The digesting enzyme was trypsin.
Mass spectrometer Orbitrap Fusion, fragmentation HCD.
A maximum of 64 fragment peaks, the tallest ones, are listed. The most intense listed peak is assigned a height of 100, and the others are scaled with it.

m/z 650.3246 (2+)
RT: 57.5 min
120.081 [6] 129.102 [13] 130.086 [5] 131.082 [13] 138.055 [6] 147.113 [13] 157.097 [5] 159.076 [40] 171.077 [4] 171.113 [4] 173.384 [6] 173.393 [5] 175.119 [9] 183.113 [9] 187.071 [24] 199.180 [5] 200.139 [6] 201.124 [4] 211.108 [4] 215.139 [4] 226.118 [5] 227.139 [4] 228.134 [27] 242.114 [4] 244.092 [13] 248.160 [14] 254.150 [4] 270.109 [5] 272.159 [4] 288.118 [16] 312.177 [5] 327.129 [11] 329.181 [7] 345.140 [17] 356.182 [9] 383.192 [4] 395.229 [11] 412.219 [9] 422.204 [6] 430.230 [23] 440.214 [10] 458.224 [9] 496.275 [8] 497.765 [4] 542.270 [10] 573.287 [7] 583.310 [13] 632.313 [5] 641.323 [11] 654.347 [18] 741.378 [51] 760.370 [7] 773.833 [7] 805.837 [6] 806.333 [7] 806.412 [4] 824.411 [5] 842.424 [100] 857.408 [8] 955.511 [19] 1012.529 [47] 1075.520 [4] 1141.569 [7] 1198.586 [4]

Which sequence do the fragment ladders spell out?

The precursor's neutral mass is 1298.635 Da, given m/z 650.3246 and charge 2+.

y ladder, read from the C-terminal end, beginning with water plus a proton (19.018):
y1 147.113: +128.095 = K
y2 248.160: +101.047 = T
y3 395.229: +147.069 = F
y4 496.275: +101.046 = T
y5 583.310: +87.035 = S
y6 654.347: +71.037 = A
y7 741.378: +87.031 = S
y8 842.424: +101.046 = T
y9 955.511: +113.087 = L/I
y10 1012.529: +57.018 = G
y11 1141.569: +129.040 = E
y12 1198.586: +57.017 = G
Difference between MH+ and the last y ion: 101.06 = T

b series, read from the N-terminus, starting from a proton (1.007):
b2 159.076: +158.069 = a gap that could be A + S, or G + T
b3 288.118: +129.042 = E
b4 345.140: +57.022 = G
b5 458.224: +113.084 = L/I

So the match is TGEGLTSASTFTK, and its mass works out to 1298.635 Da. The steps do not tell L from I, so the letters chosen there are not shown by the ladders.

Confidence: 99%
Matched peaks:
F immonium: 120.081
y1-H2O: 129.102
y1-NH3: 130.086
a2: 131.082
y1: 147.113
b2: 159.076
int. GL: 171.113
int. GE: 187.071
int. LT: 215.139
int. GEG: 244.092
y2: 248.160
int. GLT-H2O: 254.150
b3-H2O: 270.109
int. GLT: 272.159
b3: 288.118
b4-H2O: 327.129
b4: 345.140
y3: 395.229
a5: 430.230
b5-H2O: 440.214
b5: 458.224
y4: 496.275
y10-H2O++: 497.765
y5: 583.310
parent-H2O++: 641.323
y6: 654.347
y7: 741.378
y8-H2O: 824.411
y8: 842.424
y9: 955.511
y10: 1012.529
y11: 1141.569
y12: 1198.586